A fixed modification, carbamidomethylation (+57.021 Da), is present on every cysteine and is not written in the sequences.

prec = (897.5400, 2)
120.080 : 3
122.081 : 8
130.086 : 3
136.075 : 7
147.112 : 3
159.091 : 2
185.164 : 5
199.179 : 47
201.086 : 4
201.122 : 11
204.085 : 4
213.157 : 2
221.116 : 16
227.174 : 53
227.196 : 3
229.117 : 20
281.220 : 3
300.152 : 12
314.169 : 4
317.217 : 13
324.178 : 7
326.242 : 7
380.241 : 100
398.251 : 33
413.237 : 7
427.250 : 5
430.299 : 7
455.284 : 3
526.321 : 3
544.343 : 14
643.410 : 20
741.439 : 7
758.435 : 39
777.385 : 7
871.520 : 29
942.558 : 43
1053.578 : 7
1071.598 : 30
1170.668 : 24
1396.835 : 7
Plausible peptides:
1) [Acetyl]-ARKLLVEALDVNIGIK | high
Chemical formula: C81H144N22O23 | Mass error: -6.7 ppm | Explained intensity: 87% | Bond coverage: 11 of 15 | Protein: Gamma-butyrobetaine dioxygenase (BBOX1, O75936) | Taxon: Homo sapiens | Order taken from the database: A1-K3, G14-I15
Peaks accounted for:
- 130.086: y1-NH3+
- 147.112: y1+
- 185.164: internal LV-CO
- 199.179: internal LL-CO
- 201.086: internal EA
- 201.122: internal VE-CO
- 213.157: internal LV
- 227.174: internal LL
- 229.117: internal VE
- 300.152: internal VEA
- 314.169: internal EAL
- 317.217: y3+
- 326.242: internal LLV
- 380.241: b3-H2O+
- 398.251: b3+
- 413.237: internal LVEA
- 430.299: y4+
- 455.284: internal LLVE
- 544.343: y5+
- 643.410: y6+
- 758.435: y7+
- 871.520: y8+
- 942.558: y9+
- 1071.598: y10+
- 1170.668: y11+
- 1396.835: y13+

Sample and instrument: The sample analysed here came from Homo sapiens. Proteins were proteolysed with trypsin. Fragmentation technique: HCD.